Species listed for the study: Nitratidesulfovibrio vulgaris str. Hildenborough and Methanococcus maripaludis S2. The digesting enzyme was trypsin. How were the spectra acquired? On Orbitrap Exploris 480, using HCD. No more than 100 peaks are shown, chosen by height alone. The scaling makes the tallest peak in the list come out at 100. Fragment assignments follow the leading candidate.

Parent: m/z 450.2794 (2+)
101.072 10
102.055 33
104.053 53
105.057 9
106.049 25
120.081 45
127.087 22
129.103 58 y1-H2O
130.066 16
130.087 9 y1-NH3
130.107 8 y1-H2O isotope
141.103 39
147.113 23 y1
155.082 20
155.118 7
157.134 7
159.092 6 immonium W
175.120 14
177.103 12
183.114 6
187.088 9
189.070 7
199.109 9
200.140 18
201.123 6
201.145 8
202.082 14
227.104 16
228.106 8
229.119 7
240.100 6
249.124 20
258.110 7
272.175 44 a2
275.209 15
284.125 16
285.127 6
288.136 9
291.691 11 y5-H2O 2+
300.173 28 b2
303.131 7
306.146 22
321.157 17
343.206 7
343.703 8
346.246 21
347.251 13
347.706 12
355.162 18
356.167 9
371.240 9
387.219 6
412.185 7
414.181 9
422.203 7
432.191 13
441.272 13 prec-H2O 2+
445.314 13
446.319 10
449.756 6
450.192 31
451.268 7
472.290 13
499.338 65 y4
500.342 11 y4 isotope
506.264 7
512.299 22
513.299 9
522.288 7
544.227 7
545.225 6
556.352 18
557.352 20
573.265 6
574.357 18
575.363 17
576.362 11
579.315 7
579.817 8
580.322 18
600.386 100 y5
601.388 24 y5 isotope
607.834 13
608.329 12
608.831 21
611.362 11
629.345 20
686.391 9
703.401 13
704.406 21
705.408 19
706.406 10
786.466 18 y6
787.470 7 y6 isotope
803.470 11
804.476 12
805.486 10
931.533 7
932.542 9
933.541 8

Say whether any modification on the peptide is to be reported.
No.

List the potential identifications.
- LWTPVRK: 85%
Probable second peptide in the scan: MGPEQVEEVAKK [z=3] - 189.070: b2, 275.209: y2, 346.246: y3, 445.314: y4, 574.357: y5, 703.401: y6